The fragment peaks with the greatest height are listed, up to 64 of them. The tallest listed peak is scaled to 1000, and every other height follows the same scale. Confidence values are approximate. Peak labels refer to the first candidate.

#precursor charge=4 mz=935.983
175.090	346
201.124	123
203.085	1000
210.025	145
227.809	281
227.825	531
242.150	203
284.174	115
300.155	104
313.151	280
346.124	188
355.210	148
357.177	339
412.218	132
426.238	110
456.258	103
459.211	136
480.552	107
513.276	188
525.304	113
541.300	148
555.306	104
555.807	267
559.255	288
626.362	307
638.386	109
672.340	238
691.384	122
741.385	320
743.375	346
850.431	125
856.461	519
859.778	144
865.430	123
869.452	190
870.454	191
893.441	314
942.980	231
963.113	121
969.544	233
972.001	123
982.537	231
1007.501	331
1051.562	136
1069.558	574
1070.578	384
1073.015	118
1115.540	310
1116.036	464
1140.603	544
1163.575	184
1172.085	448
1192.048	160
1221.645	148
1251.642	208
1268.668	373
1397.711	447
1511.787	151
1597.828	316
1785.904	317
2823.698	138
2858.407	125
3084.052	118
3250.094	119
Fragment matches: a2 175.090, int(TV) 201.124, b2 203.085, int(LQ) 242.150, y2 284.174, int(DIA) 300.155, int(SEE) 346.124, y3 355.210, int(LQD) 357.177, y4 456.258, int(ISEE) 459.211, y5 513.276, b5 559.255, y6 626.362, b6 672.340, y7 741.385, b7 743.375, b8 856.461, y8 869.452, y8 isotope 870.454, y17^2 893.441, y18^2 942.980, b9 969.544, y9 982.537, y19^2 1007.501, y10-H2O 1051.562, y10 1069.558, b10 1070.578, y21^2 1115.540, y21^2 isotope 1116.036, y11 1140.603, y22-NH3^2 1163.575, y22^2 1172.085, y12-NH3 1251.642, y12 1268.668, y13 1397.711, y15 1597.828, y17 1785.904
Best hit: AMLQDIAILTGATVISEEVGMSLEQASLQDLGTAHK [very high, 99%]
Mods: none; Share of listed intensity explained: 73%; Bonds covered: 25 of 35; Observed mass: 3739.903 Da; Order not fixed by the main ion series: A1-M2, L3-D5, G11-V14, S16-E17, G20-M21, S22-L23, H35-K36

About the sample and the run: Digestion enzyme: trypsin. MS/MS acquired on Orbitrap Exploris 240.